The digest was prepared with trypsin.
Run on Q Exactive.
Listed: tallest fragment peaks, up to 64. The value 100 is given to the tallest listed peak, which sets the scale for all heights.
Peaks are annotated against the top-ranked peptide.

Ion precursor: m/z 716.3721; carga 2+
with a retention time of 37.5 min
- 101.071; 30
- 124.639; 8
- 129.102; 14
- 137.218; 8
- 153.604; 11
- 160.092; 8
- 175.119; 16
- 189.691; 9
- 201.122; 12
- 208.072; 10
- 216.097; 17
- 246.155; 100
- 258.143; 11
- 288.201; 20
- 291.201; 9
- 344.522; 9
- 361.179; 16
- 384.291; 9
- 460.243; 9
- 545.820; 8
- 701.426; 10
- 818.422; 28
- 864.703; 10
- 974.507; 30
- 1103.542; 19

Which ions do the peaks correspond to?
175.119  y1 +R
246.155  y2 +A
361.179  y3 +N[+0.9840]
460.243  y4 +V
818.422  y8
974.507  y10 +GV
1103.542  y11 +E
201.122  b2 +LS
216.097  internal SQ
101.071  imm Q

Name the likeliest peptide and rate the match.
  LSQEGVSTAVVN[+0.9840]AR 99%